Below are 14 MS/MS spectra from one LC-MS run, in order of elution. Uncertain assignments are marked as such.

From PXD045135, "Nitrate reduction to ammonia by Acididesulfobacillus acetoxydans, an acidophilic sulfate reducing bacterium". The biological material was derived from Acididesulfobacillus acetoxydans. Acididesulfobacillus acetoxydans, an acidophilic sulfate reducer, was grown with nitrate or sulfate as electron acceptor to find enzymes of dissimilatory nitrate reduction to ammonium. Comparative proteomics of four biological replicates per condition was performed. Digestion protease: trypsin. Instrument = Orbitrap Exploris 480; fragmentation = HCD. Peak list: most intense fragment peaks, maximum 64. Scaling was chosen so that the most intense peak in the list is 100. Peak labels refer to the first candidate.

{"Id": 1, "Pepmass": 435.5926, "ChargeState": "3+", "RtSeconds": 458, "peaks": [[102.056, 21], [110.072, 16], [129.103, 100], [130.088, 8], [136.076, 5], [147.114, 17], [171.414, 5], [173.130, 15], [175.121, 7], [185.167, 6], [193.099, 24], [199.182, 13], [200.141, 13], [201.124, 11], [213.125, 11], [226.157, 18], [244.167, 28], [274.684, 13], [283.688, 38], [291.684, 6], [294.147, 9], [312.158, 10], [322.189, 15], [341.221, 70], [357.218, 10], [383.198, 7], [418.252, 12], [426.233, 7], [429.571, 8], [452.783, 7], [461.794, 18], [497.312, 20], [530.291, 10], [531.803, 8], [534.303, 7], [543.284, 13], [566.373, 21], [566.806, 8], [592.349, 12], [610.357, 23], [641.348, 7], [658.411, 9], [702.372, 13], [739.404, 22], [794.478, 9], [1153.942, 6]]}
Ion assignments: [(147.11, "y1 +K"), (244.17, "y2 +P"), (341.22, "y3 +P"), (566.37, "y5 +PK"), (283.69, "y5^2"), (794.48, "y7 +VE"), (461.79, "y8^2 +K"), (497.31, "y9^2 +A"), (312.16, "b3 +(-18.01)-ESI"), (383.20, "b4 +A"), (610.36, "b6 +KV"), (739.40, "b7 +E"), (129.10, "y1-H2O"), (130.09, "y1-NH3"), (226.16, "y2-H2O"), (452.78, "y8-H2O^2"), (294.15, "b3-H2O"), (592.35, "b6-H2O"), (173.13, "int(SI-CO)"), (200.14, "int(AK)"), (201.12, "int(SI)"), (357.22, "int(KVE)"), (102.06, "E immonium")]
Peptide call: (-18.01)-ESIAKVEPKPPK [likely, 65%]; alternatively another sequence or form [long shot, 35%]
Measured neutral mass: 1303.756 Da

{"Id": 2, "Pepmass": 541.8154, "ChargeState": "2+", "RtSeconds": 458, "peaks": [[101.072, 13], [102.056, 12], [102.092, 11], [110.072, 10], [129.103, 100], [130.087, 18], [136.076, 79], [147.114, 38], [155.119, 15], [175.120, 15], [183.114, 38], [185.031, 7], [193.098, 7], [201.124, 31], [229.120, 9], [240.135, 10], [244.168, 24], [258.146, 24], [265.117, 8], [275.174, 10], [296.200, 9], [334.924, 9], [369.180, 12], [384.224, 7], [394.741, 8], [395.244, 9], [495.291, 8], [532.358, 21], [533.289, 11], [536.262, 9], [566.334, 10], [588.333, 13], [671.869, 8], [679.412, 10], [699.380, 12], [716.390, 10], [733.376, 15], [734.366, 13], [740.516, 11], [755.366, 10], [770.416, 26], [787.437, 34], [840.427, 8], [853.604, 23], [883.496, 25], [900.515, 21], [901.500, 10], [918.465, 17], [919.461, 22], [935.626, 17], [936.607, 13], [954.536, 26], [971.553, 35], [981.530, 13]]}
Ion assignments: no ion series assigned
Peptide call: unknown
Measured neutral mass: 1081.616 Da

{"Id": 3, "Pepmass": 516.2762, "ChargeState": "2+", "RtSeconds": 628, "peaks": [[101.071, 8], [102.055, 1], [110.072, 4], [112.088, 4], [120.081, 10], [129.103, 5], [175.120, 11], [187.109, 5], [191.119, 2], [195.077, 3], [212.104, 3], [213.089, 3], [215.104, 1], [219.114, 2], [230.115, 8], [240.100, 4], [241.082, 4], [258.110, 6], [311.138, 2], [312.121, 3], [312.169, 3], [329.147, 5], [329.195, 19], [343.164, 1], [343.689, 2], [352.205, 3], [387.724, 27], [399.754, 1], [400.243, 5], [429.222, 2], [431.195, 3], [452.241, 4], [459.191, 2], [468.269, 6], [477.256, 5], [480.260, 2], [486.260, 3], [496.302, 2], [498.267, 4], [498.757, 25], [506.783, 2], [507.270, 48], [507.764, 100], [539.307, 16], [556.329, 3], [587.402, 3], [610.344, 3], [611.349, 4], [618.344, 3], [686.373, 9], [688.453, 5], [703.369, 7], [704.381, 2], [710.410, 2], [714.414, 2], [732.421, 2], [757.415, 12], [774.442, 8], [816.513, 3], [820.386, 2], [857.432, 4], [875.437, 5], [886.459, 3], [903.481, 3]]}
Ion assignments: [(175.12, "y1 +R"), (329.20, "y3 +PG"), (556.33, "y5 +AR"), (352.21, "y6^2 +F"), (774.44, "y7 +A"), (387.72, "y7^2"), (903.48, "y8 +E"), (452.24, "y8^2"), (258.11, "b2 +QE"), (329.15, "b3 +A"), (857.43, "b8"), (429.22, "b8^2"), (312.17, "y3-NH3"), (468.27, "y4-NH3"), (539.31, "y5-NH3"), (686.37, "y6-NH3"), (343.69, "y6-NH3^2"), (757.42, "y7-NH3"), (886.46, "y8-NH3"), (240.10, "b2-H2O"), (241.08, "b2-NH3"), (311.14, "b3-H2O"), (312.12, "b3-NH3"), (459.19, "b4-NH3"), (101.07, "a1"), (230.12, "a2"), (507.27, "prec-H2O^2"), (507.76, "prec-NH3^2"), (191.12, "int(AF-CO)"), (219.11, "int(AF)"), (102.06, "E immonium"), (112.09, "R-NH3 immonium"), (120.08, "F immonium")]
Peptide call: QEAFARPGR [near certain, 99%]
Formula: C44H70N16O13; Mass error: +6.8 ppm; Taxon: Acididesulfobacillus acetoxydans; Measured neutral mass: 1030.538 Da

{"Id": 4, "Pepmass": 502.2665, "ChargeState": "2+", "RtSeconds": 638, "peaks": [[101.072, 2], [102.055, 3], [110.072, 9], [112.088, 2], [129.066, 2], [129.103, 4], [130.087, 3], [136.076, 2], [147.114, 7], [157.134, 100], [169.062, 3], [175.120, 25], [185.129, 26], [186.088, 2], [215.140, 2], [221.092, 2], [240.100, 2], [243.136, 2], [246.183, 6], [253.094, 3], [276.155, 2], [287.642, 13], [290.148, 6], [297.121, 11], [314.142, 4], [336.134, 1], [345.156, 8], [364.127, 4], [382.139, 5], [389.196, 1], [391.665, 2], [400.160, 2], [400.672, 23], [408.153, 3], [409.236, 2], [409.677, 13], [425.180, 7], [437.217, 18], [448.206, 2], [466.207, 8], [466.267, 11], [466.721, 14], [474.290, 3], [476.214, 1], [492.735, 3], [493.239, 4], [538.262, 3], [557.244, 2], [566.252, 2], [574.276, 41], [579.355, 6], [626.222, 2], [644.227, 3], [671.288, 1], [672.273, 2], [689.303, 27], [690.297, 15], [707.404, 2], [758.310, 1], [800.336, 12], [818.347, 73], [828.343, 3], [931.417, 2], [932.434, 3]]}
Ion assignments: [(147.11, "y1 +K"), (246.18, "y2 +V"), (466.27, "y4 +GY"), (579.36, "y5 +I"), (707.40, "y6 +Q"), (169.06, "b2 +(-18.01)-EG"), (297.12, "b3 +Q"), (425.18, "b4 +Q"), (538.26, "b5 +I"), (129.10, "y1-H2O"), (130.09, "y1-NH3"), (408.15, "b4-NH3"), (101.07, "Q immonium"), (102.06, "E immonium"), (136.08, "Y immonium")]
Peptide call: (-18.01)-EGQQIGYVK [toss-up, 40%]; alternatively another sequence or form [toss-up, 60%]
Measured neutral mass: 1002.518 Da

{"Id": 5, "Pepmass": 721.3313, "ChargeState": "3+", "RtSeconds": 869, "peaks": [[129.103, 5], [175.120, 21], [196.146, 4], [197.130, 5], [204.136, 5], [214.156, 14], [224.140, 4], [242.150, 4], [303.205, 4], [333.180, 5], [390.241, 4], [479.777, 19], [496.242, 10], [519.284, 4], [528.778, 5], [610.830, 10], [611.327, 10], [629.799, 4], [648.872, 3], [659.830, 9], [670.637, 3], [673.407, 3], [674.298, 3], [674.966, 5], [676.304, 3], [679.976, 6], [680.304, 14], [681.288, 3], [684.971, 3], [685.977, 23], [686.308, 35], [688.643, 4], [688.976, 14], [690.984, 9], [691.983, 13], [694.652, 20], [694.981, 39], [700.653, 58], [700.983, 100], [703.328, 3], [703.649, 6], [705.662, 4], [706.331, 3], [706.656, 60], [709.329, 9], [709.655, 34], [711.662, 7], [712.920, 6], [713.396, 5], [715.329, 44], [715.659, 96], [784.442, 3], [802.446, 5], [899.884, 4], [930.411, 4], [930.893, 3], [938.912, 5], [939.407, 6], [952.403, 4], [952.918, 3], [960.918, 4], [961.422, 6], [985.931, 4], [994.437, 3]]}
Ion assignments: [(175.12, "y1 +R"), (673.41, "y5"), (802.45, "y6 +E"), (479.78, "y7^2 +R"), (610.83, "y9^2 +FD"), (960.92, "y15^2"), (242.15, "b2 +QI"), (994.44, "b16^2"), (784.44, "y6-H2O"), (528.78, "y8-NH3^2"), (659.83, "y10-NH3^2"), (952.40, "y15-NH3^2"), (224.14, "b2-H2O"), (985.93, "b16-NH3^2"), (214.16, "a2"), (715.33, "prec-H2O^3"), (715.66, "prec-NH3^3"), (611.33, "y9^2 isotope"), (961.42, "y15^2 isotope")]
Peptide call: QIEETTSDFDREKLQER with a calcium ion in place of two protons (+37.947 Da); the site is not settled [toss-up, 40%]; alternatively another sequence or form [toss-up, 60%]
Measured neutral mass: 2160.972 Da

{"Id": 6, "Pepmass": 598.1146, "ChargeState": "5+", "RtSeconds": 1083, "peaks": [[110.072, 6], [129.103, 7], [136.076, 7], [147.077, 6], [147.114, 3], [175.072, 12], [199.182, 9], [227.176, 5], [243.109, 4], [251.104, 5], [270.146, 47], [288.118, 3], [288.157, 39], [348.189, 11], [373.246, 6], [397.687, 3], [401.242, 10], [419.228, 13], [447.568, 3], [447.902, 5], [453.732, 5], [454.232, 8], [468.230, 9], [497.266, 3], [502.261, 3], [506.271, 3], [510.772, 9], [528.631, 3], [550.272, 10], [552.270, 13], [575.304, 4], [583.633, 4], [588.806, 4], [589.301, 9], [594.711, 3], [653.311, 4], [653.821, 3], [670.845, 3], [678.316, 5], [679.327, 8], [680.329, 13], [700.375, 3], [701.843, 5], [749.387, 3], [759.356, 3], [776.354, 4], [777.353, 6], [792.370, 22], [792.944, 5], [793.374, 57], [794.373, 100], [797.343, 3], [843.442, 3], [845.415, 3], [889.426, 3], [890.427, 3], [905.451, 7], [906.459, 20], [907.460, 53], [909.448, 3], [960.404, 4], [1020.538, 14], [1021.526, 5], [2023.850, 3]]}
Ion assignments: [(147.08, "y2 +AG"), (905.45, "y10"), (670.85, "y15^2"), (129.10, "b2^2 +KK"), (701.84, "b13^2"), (468.23, "b13^3"), (907.46, "b17^2"), (110.07, "H immonium"), (906.46, "y10 isotope")]
Peptide call: KKPQGPENAAHEDSRAPLGPHPSGPVSPAG as its M+1 isotope [toss-up, 55%]; alternatively another sequence or form [toss-up, 45%]
Measured neutral mass: 2985.537 Da (M+1 peak)

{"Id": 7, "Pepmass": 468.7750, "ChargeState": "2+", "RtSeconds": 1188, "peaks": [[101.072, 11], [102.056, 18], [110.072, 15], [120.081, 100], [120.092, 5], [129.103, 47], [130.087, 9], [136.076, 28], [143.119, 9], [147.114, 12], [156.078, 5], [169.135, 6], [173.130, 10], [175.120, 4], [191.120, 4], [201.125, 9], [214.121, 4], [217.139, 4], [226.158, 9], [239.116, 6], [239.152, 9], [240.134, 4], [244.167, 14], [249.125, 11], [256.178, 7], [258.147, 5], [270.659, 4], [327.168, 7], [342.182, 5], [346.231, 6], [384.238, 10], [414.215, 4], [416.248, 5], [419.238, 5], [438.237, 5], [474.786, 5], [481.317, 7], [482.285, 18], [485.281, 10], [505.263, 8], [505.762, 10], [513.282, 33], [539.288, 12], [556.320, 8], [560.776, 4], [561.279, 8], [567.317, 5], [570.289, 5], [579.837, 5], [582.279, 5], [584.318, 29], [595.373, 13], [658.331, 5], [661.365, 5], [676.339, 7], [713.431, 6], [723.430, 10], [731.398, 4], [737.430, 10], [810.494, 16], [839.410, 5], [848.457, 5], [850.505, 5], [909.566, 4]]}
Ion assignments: [(156.08, "y1 +H"), (482.29, "y4 +GLR"), (595.37, "y5 +L"), (723.43, "y6 +Q"), (419.24, "y7^2 +N"), (214.12, "b2 +VN"), (342.18, "b3 +Q"), (438.24, "b4-NH3"), (101.07, "Q immonium"), (110.07, "H immonium")]
Peptide call: VNQLGLRH [likely, 75%]; alternatively another sequence or form [long shot, 25%]
Measured neutral mass: 935.535 Da

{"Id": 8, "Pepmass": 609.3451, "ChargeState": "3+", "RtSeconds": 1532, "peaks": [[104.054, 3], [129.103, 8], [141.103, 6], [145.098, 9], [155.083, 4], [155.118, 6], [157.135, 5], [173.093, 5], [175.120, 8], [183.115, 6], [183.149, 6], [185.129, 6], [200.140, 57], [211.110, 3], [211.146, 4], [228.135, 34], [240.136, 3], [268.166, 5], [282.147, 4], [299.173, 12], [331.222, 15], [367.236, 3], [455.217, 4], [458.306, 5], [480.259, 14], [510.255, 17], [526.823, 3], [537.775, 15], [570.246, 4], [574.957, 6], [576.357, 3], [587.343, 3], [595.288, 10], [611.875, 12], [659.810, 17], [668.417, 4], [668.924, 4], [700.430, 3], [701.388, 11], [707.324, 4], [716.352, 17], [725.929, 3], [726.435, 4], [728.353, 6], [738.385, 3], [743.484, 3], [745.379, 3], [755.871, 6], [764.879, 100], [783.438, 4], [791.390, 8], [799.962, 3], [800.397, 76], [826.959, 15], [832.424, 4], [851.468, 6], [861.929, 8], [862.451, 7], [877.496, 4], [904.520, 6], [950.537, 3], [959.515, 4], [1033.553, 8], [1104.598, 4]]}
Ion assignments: [(175.12, "y1 +R"), (331.22, "y2 +R"), (526.82, "y10^2"), (576.36, "y11^2 +V"), (611.88, "y12^2 +A"), (668.42, "y13^2 +I"), (725.93, "y14^2 +D"), (783.44, "y15^2 +D"), (826.96, "y16^2 +S"), (173.09, "b2 +TA"), (155.08, "b2-H2O"), (145.10, "a2"), (668.92, "y13^2 isotope"), (726.44, "y14^2 isotope")]
Peptide call: TASDDIAVLAQPALAGRR as its M+1 isotope [very likely, 90%]
Formula: C77H133N25O26; Taxon: Acididesulfobacillus acetoxydans; Measured neutral mass: 1825.013 Da (M+1 peak)

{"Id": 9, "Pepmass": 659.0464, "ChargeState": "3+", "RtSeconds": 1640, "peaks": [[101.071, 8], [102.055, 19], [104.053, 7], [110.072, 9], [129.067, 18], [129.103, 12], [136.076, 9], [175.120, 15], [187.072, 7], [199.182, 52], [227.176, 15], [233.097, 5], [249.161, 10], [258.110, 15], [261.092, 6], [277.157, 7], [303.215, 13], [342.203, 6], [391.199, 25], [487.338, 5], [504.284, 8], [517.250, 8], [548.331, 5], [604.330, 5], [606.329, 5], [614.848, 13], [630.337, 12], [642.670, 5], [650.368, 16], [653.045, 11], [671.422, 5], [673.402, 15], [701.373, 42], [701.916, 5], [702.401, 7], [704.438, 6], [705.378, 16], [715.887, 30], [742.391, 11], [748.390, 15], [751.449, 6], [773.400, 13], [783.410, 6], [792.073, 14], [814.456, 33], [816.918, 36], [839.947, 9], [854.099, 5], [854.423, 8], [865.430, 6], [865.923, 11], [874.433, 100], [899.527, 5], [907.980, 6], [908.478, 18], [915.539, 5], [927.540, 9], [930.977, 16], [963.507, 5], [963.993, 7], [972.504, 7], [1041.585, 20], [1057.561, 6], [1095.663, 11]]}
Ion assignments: [(175.12, "y1 +R"), (303.22, "y2 +K"), (487.34, "y4 +LA"), (671.42, "y6 +SP"), (899.53, "y8 +EV"), (1095.66, "y10 +PV"), (548.33, "y10^2"), (701.92, "y13^2 +IGH"), (751.45, "y14^2 +V"), (101.07, "a1"), (653.05, "prec-H2O^3"), (102.06, "E immonium"), (110.07, "H immonium")]
Peptide call: QPTFVIGHPVEVSPLAKR [very likely, 90%]
Formula: C91H147N25O24; Mass error: +6.2 ppm; Taxon: Acididesulfobacillus acetoxydans; Measured neutral mass: 1974.117 Da

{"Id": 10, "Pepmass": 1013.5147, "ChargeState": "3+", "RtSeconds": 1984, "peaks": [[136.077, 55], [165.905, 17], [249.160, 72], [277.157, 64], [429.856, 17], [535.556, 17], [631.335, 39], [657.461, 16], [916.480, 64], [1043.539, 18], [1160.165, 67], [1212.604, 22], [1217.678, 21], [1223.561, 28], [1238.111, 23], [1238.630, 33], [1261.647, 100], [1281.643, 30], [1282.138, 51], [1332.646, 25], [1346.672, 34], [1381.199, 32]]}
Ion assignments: [(916.48, "y8"), (1261.65, "y11 +PFT"), (631.34, "y11^2"), (1238.11, "y23^2"), (1281.64, "y24^2 +S"), (1381.20, "y26^2 +AQ"), (277.16, "b2 +YL"), (249.16, "a2"), (136.08, "Y immonium"), (1282.14, "y24^2 isotope")]
Peptide call: YLAQSGSDTGLEILEQAPFTPAESKEQK as its M+1 isotope [toss-up, 60%]; alternatively another sequence or form [toss-up, 40%]
Measured neutral mass: 3037.522 Da (M+1 peak)

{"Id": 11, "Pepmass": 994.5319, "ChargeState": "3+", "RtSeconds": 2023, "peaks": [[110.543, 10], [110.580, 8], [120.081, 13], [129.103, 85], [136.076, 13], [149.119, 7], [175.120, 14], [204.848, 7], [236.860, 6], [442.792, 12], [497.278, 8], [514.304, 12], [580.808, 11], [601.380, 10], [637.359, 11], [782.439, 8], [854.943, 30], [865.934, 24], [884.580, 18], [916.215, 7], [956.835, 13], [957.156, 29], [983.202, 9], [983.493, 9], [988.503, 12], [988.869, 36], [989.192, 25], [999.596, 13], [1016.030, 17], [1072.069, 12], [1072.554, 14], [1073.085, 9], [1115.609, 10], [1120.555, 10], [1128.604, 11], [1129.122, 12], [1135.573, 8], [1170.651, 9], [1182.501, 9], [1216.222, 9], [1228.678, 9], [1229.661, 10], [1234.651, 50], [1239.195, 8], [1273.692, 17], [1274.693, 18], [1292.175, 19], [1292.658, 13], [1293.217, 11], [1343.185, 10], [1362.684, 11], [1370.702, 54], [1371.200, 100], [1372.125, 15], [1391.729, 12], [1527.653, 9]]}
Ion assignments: no ion series assigned
Peptide call: no peptide assigned
Measured neutral mass: 2980.574 Da

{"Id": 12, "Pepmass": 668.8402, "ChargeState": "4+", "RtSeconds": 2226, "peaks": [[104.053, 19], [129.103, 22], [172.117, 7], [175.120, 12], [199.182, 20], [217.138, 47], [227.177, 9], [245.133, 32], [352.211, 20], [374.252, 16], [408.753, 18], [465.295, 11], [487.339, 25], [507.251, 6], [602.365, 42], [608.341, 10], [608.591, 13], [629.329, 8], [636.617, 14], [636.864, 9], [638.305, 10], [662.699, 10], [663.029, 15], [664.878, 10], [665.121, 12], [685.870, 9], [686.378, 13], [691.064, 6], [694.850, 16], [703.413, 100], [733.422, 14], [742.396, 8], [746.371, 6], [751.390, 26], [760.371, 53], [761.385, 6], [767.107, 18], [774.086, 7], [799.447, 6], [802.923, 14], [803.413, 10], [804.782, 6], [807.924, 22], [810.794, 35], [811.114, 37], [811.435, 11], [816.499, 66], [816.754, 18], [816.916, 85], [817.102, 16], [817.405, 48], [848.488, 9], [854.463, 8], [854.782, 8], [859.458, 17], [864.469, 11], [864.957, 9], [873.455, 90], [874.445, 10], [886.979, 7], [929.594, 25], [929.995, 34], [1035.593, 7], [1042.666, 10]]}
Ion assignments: no ion series assigned
Peptide call: no reliable match
Measured neutral mass: 2671.332 Da

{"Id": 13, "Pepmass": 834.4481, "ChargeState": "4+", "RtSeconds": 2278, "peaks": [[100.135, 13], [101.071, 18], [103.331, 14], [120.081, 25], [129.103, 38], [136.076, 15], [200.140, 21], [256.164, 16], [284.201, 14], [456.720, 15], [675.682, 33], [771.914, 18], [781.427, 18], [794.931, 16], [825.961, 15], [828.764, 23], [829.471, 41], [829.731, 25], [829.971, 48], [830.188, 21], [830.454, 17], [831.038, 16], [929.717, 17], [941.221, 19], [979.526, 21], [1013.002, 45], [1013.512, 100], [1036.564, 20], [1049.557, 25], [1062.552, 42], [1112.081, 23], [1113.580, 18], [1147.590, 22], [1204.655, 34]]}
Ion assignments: [(1013.00, "y16^2"), (675.68, "y16^3"), (1062.55, "y17^2 +V"), (1112.08, "y18^2 +V"), (1147.59, "y19^2 +A"), (256.16, "b3 +LAA"), (1036.56, "b20^2"), (979.53, "b19-NH3^2"), (101.07, "Q immonium"), (120.08, "F immonium"), (136.08, "Y immonium"), (1013.51, "y16^2 isotope")]
Peptide call: LAAETGVDGILAVVPYYNKPSQDGLFRHFR as its M+1 isotope [toss-up, 60%]; alternatively another sequence or form [toss-up, 40%]
Measured neutral mass: 3333.763 Da (M+1 peak)

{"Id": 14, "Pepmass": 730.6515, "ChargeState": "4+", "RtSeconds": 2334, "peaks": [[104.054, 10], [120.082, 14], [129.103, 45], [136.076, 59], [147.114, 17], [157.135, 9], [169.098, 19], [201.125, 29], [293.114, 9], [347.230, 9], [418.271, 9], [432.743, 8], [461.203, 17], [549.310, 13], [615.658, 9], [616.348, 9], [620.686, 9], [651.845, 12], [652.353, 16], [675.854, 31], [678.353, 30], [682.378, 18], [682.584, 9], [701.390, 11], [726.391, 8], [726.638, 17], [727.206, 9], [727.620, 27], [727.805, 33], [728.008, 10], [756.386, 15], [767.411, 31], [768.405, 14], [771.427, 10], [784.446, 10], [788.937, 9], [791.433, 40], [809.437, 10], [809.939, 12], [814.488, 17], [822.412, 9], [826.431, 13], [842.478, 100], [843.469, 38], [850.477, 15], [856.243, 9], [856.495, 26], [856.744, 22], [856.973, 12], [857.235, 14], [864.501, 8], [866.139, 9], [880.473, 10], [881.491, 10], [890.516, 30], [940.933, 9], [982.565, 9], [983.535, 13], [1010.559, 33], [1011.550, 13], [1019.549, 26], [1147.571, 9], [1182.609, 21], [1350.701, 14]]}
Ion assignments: [(147.11, "y1 +K"), (347.23, "y3 +TV"), (418.27, "y4 +A"), (549.31, "y5 +M"), (678.35, "y6 +E"), (791.43, "y7 +L"), (890.52, "y8 +V"), (1019.55, "y9 +E"), (1182.61, "y10 +Y"), (1350.70, "y12 +PA"), (675.85, "y12^2"), (129.10, "y1-H2O"), (201.13, "y4-NH3^2"), (461.20, "int(PAYE)"), (104.05, "M immonium"), (136.08, "Y immonium")]
Peptide call: SAALQQKLRVDSSALPAYEVLEMATVK as its M+1 isotope [very likely, 85%]; alternatively another sequence or form [long shot, 15%]
Formula: C128H216N34O41S; Taxon: Acididesulfobacillus acetoxydans; Measured neutral mass: 2918.577 Da (M+1 peak)